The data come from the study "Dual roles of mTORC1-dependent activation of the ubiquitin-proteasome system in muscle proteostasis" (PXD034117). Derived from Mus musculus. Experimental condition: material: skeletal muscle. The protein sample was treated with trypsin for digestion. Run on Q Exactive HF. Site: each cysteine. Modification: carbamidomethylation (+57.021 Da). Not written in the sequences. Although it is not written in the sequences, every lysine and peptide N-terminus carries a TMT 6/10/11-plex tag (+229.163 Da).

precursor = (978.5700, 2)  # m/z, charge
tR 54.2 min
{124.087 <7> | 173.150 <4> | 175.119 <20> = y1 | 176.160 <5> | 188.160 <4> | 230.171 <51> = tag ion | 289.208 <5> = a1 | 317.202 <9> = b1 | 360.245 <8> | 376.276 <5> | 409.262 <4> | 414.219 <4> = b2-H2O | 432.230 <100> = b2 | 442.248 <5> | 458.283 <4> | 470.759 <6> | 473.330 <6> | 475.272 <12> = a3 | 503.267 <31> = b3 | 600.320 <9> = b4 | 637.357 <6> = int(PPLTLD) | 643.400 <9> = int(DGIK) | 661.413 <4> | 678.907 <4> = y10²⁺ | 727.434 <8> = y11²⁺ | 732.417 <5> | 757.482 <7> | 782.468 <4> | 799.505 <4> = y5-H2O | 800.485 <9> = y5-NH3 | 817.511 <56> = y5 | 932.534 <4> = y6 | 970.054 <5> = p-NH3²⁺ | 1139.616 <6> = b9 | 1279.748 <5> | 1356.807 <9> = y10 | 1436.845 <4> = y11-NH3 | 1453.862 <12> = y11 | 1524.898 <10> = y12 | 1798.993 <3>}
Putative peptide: SDAPPLTLDGIKDR - secure, 99%
Mods: only the fixed ones; Elemental formula: C80[13C]8H148N20[15N]2O27; Monoisotopic mass: 1955.1093 Da; Bonds covered: 7 of 13; Protein match: Acyl carrier protein, mitochondrial (Ndufab1, Q9CR21); Organism: Mus musculus; Cleavage: one end was not made by the enzyme; Order not shown by the fragments: P5-L8, G10-D13